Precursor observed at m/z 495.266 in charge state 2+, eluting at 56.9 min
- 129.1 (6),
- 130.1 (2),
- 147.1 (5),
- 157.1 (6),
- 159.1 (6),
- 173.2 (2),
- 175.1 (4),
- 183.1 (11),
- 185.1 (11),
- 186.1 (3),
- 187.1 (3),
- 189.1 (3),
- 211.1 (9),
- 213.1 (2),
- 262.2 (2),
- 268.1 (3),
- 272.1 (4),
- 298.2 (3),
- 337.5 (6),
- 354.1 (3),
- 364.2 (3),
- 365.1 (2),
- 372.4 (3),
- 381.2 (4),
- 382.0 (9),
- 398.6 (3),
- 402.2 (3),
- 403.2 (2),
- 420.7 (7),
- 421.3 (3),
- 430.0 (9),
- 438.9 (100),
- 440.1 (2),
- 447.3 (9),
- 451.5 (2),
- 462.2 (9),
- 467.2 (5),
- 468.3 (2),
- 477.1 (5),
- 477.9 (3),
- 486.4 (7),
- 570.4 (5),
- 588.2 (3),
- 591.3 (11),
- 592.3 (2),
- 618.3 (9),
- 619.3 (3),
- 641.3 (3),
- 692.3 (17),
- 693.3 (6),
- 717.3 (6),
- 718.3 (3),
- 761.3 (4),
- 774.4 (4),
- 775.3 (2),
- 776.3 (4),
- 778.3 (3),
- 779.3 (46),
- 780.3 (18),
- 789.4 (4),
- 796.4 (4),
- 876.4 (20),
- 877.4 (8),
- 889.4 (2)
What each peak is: [(157.1, "y1-18"), (175.1, "y1"), (183.1, "a2"), (211.1, "b2"), (262.2, "y2"), (298.2, "b3"), (381.2, "b4-18"), (438.9, "y8^2"), (462.2, "y4"), (591.3, "y5"), (592.3, "y5 isotope"), (692.3, "y6"), (693.3, "y6 isotope"), (761.3, "y7-18"), (779.3, "y7"), (780.3, "y7 isotope"), (876.4, "y8"), (877.4, "y8 isotope")]
Ranking:
  LPSTESLSR, probability 99%
Share of listed intensity explained: 59% | Bonds covered: 7 of 8 | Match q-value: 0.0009 | From protein: Embryonal Fyn-associated substrate (Efs, Q64355) | Protein positions: 295-303 | Observed mass: 988.517 Da | Stretches of unproven order: S6-L7

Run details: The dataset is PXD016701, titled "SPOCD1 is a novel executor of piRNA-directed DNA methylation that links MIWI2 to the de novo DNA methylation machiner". The analysed material came from Mus musculus. Conditions of this sample: material: foetal testis; time: embryonic day 16.5; genotype: Spocd1 HA-tagged (Spocd1HA/+); treatment: benzonase; extract: anti-HA immunoprecipitation. Proteolysis: trypsin. Measured on Orbitrap Fusion Lumos (HCD). Fragment tolerance: 0.5 m/z.